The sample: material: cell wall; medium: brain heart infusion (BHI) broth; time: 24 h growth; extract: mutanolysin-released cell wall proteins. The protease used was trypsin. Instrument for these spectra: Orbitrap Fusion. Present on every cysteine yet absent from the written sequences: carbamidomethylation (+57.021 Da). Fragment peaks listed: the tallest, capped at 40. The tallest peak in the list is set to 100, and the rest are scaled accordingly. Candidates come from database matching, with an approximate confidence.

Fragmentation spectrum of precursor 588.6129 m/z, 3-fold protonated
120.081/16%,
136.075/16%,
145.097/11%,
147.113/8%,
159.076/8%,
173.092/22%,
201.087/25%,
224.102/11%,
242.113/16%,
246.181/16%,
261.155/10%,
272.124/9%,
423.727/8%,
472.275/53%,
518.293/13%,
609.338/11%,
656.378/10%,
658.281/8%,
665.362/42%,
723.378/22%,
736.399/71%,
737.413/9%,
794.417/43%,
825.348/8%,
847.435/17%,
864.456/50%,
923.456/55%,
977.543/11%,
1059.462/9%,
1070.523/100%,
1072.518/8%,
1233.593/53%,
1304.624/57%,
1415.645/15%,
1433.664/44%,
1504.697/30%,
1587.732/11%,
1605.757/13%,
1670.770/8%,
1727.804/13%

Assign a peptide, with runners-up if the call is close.
GTTAEAYFEANHPEVK, very strong

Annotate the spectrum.
120.081 -> imm. F, 136.075 -> imm. Y, 145.097 -> int. TA-CO, 147.113 -> y1, 159.076 -> b2, 173.092 -> int. TA, 201.087 -> int. AE, 242.113 -> b3-H2O, 246.181 -> y2, 272.124 -> int. AEA, 472.275 -> y4, 609.338 -> y5, 723.378 -> y6, 794.417 -> y7, 923.456 -> y8, 1070.523 -> y9, 1233.593 -> y10, 1304.624 -> y11, 1415.645 -> y12-H2O, 1433.664 -> y12, 1504.697 -> y13, 1587.732 -> y14-H2O, 1605.757 -> y14

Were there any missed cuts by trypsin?
None.

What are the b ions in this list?
b2.

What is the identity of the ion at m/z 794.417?
That peak, m/z 794.417, is y7: the last 7 residues (ANHPEVK), charge 1+.

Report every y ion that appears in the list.
y1, y2, y4, y5, y6, y7, y8, y9, y10, y11, y12, y13 and y14.